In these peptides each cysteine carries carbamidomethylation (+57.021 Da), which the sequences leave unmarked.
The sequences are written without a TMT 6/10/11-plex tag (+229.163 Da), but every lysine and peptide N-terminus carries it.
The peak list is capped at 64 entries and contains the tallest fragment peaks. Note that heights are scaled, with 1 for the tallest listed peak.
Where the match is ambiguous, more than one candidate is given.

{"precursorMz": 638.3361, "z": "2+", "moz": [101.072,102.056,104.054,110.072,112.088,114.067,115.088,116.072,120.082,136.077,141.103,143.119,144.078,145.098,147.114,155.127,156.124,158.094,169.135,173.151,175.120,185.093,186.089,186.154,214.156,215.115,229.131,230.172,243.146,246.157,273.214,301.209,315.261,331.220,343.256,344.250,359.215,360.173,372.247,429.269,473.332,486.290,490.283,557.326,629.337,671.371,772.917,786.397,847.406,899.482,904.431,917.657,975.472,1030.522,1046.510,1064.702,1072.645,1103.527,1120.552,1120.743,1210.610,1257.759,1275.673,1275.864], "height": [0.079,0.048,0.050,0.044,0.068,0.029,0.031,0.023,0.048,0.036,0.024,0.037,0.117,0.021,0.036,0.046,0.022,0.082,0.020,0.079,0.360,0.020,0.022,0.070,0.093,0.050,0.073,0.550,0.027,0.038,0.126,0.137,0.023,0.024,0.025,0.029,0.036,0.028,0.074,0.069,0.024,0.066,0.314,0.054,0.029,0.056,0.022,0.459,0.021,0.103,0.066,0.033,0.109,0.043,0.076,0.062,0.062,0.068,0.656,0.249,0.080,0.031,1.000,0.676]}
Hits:
1. AAGGANDLMAR	almost certain, 99%
Modified residues: only the fixed ones | Chemical formula: C49[13C]4H91N16[15N]O17S | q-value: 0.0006 | Residues whose order the peaks leave open: none
Peak annotations:
175.120	y1
246.157	y2
490.283	y4
847.406	y8
904.431	y9
975.472	y10
301.209	b1
372.247	b2
429.269	b3
486.290	b4
557.326	b5
671.371	b6
786.397	b7
899.482	b8
1030.522	b9
158.094	y1-NH3
229.131	y2-NH3
273.214	a1
344.250	a2
629.337	precursor-H2O^2
1275.673	precursor
186.089	int. AGG
104.054	Imm-M
112.088	Imm-R-NH3
230.172	whole tag

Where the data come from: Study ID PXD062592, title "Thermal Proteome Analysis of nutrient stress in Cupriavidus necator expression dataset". Species sampled: Cupriavidus necator H16. The sample: strain: H16; material: cells. For digestion, trypsin was used. Acquisition was done on Q Exactive. Multiply charged fragments may be listed at their singly charged m/z, since the data were charge-deconvoluted.